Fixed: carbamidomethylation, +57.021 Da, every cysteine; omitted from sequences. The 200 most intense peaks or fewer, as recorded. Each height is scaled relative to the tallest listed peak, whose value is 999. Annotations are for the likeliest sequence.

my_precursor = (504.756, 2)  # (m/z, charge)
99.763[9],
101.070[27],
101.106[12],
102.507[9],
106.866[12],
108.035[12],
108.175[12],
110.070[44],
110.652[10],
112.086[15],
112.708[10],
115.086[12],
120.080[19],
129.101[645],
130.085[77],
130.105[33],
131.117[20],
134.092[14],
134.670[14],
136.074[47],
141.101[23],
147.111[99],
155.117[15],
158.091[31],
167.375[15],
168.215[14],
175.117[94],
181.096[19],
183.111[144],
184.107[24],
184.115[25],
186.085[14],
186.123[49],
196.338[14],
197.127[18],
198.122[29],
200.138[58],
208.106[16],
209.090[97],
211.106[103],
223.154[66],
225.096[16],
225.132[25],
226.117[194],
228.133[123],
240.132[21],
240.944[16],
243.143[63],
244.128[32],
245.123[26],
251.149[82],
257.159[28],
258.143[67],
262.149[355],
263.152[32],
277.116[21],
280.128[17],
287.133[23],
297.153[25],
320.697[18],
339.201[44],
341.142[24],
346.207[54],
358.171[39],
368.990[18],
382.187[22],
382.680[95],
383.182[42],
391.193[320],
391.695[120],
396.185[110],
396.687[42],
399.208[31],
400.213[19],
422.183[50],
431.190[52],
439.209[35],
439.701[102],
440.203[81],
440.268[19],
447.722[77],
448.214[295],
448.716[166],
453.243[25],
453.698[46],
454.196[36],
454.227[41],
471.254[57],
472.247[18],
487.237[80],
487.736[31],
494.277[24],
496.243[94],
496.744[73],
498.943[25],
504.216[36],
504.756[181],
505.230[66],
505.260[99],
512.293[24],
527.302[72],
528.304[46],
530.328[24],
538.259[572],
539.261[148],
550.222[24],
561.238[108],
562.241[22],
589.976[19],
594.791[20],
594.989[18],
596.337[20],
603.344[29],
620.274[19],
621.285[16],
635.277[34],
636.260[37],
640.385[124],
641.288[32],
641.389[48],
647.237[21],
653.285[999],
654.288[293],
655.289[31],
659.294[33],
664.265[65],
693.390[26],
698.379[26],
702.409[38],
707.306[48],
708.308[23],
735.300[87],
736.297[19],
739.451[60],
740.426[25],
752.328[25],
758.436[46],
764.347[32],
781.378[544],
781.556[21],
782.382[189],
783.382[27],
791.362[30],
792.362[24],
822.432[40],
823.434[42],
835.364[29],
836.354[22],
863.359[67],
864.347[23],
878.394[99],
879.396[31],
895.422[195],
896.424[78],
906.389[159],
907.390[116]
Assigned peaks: y1+ +R at 175.117, y2+ +S at 262.149, y3+ +E at 391.193, y4+ +F at 538.259, y5+ +D at 653.285, y6+ +K at 781.378, y7+ +N at 895.422, y7++ at 448.214, b2+ +LN at 228.133, b4+ +KD at 471.254, y1-NH3+ at 158.091, y2-NH3+ at 245.123, y5-H2O+ at 635.277, y5-NH3+ at 636.260, y6-NH3+ at 764.347, y6-H2O++ at 382.187, y6-NH3++ at 382.680, y7-NH3+ at 878.394, y7-H2O++ at 439.209, y7-NH3++ at 439.701, b2-NH3+ at 211.106, b3-NH3+ at 339.201, b4-H2O+ at 453.243, b4-NH3+ at 454.227, a2+ at 200.138, parent-NH3++ at 496.243, parent++ at 504.756, internal-NK at 243.143, internal-KD at 244.128, internal-FE at 277.116, internal-NKD at 358.171, immonium K at 101.106, immonium R-NH3 at 112.086, immonium F at 120.080, y2+ isotope at 263.152, y6-NH3++ isotope at 383.182, y7-NH3++ isotope at 440.203, y7++ isotope at 448.716, parent-NH3++ isotope at 496.744, parent++ isotope at 505.260, y4+ isotope at 539.261, y5+ isotope at 654.288, y5+ 2nd isotope at 655.289, y6+ isotope at 782.382, y6+ 2nd isotope at 783.382, y7-NH3+ isotope at 879.396, y7+ isotope at 896.424
Plausible peptides:
- LNKDFESR [high]
Monoisotopic mass: 1007.5036 Da; Bond coverage: 7 of 7; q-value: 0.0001; Organism: Flavobacterium johnsoniae
Further peaks fit a co-eluting peptide: GKEYAIAQK, 2+, precursor 504.28. Ions: y1+ at 147.111, b2+ at 186.123, y3+ at 346.207, y5+ at 530.328, y6+ at 693.390, y7+ at 822.432

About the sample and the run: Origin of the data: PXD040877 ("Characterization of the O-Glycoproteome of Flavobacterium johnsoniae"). Species: Flavobacterium johnsoniae UW101. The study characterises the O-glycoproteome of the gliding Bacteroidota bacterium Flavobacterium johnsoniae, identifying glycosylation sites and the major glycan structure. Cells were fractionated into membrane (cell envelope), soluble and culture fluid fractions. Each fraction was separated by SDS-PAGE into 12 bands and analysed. Experimental condition: strain: UW101; material: soluble fraction; extract: SDS-PAGE gel bands, trypsin digest. The proteins had been digested by trypsin. Acquired on Orbitrap Fusion Lumos.